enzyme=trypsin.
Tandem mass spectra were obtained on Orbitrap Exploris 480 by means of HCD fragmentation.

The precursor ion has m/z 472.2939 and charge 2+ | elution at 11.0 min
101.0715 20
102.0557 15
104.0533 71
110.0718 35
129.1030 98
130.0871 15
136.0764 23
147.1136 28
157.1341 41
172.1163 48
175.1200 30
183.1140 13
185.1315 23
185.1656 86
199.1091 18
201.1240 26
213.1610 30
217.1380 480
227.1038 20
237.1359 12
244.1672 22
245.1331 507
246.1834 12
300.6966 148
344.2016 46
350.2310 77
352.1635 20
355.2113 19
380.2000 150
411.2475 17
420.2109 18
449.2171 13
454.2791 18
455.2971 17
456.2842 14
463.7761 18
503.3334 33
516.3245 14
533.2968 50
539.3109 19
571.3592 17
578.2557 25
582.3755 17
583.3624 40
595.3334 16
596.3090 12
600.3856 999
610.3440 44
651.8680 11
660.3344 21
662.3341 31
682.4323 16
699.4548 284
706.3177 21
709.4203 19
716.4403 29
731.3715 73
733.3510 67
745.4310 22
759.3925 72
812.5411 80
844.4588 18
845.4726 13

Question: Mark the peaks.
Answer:
104.0533: immonium M
129.1030: y1-H2O
130.0871: y1-NH3
147.1136: y1
185.1656: internal LV-CO
199.1091: internal PT
213.1610: internal LV
217.1380: a2
245.1331: b2
246.1834: y2
300.6966: y5^2
344.2016: b3
350.2310: y6^2
355.2113: internal PTR
454.2791: internal VPTR
463.7761: precursor-NH3^2
503.3334: y4
582.3755: y5-H2O
583.3624: y5-NH3
600.3856: y5
682.4323: y6-NH3
699.4548: y6
812.5411: y7

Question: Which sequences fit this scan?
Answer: MLVPTRVK 99%
Looks chimeric with: HVDPEQVAQHVR [z=3] - y1 175.1200, b2 237.1359, b3 352.1635, y3 411.2475, b4 449.2171, y4 539.3109, b5 578.2557, y5 610.3440, b6 706.3177